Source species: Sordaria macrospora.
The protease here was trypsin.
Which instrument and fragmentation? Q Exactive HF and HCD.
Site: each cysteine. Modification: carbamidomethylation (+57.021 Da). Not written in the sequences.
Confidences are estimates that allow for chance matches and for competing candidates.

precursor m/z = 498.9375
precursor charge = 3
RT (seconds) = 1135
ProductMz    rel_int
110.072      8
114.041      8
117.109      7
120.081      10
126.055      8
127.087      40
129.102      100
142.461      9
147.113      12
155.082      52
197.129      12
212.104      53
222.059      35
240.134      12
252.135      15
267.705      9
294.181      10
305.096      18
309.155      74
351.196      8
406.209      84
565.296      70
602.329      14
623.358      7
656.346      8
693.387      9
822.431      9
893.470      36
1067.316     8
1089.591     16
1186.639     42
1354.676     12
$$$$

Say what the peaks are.
y1 +K = 147.113, y2 +F = 294.181, y5 +PSS = 565.296, y6 +K = 693.387, y7 +E = 822.431, y8 +A = 893.470, y10 +PV = 1089.591, y11 +P = 1186.639, b2 +PG = 155.082, b3 +G = 212.104, b4 +P = 309.155, b5 +P = 406.209, b7 +PV = 602.329, y1-H2O = 129.102, a2 = 127.087, int. PV = 197.129, int. GPP = 252.135, Imm-F = 120.081

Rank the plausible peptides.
{"PGGPPPVAEKPSSFK": "confident, 99%"}

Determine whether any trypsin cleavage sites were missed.
None.

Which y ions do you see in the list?
y1, y2, y5, y6, y7, y8, y10 and y11.